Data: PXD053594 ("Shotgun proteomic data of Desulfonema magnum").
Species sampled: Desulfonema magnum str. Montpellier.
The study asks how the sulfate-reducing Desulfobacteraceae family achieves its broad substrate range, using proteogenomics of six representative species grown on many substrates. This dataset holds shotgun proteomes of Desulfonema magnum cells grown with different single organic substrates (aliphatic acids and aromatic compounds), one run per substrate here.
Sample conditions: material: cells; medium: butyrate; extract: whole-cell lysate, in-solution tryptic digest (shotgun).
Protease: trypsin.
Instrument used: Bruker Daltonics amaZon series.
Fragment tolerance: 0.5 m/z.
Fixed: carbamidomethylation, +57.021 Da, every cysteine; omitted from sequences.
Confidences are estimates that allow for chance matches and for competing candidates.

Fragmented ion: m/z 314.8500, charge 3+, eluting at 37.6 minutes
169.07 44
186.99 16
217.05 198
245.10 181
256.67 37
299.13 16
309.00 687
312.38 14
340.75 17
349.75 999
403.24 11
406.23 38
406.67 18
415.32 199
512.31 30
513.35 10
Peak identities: 512.31 [y4]; 256.67 [y4++]; 349.75 [y6++ +SV]; 415.32 [y7++ +M]; 245.10 [b2 +LM]; 406.23 [y7-H2O++]; 217.05 [a2]; 309.00 [prec-H2O+++]; 513.35 [y4 isotope]
Proposed sequence: LMSVSHIR
Estimated confidence: 0.90
Runners-up: nothing close
Modified residues: none
Monoisotopic mass: 941.5117 Da
Precursor error: +17.5 ppm
Share of listed intensity explained: 95%
Bonds covered: 3 of 7
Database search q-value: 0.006
Protein: Sulfite reductase, dissimilatory-type, subunit beta (dsrB, A0A975GSN7)
Location: 72-79
Protein's organism: Desulfonema magnum